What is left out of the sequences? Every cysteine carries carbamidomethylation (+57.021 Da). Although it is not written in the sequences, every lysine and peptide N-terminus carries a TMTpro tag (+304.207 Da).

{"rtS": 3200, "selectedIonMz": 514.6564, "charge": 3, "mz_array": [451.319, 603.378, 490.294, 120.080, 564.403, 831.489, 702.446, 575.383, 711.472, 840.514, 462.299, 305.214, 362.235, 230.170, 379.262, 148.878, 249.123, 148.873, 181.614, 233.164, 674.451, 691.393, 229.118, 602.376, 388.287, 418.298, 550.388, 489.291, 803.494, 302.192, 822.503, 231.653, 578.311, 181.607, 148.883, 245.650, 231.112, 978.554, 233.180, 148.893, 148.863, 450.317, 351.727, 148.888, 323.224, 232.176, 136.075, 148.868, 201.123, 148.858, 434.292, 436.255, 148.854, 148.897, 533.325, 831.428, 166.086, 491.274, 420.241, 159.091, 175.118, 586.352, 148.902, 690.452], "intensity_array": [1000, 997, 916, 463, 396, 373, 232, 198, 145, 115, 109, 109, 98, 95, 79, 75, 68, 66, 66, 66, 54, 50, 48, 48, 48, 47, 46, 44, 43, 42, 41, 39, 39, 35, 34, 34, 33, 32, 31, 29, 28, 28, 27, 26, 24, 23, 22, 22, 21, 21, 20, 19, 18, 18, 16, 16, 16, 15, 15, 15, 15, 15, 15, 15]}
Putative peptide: GQLVEFLK
Est. probability: 0.99
Modified residues: only the fixed ones; Calculated mass: 1540.9474 Da; Protein: Cyclin-G-associated kinase (GAK, O14976); Position in protein: 128-135; Organism: Homo sapiens; Measured neutral mass: 1540.947 Da
Peak assignments: 451.319 [y1]; 564.403 [y2]; 711.472 [y3]; 840.514 [y4]; 362.235 [b1]; 490.294 [b2]; 603.378 [b3]; 702.446 [b4]; 831.489 [b5]; 978.554 [b6]; 434.292 [y1-NH3]; 822.503 [y4-H2O]; 586.352 [b3-NH3]; 462.299 [a2]; 575.383 [a3]; 674.451 [a4]; 803.494 [a5]; 201.123 [int(VE-CO)]; 229.118 [int(VE)]; 120.080 [imm. F]; 305.214 [intact tag]

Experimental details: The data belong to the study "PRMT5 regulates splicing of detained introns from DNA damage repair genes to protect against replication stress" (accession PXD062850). The analysed material came from Homo sapiens. Enzymatic digestion was performed using trypsin. The spectra come from Orbitrap Eclipse, and fragmentation was by HCD.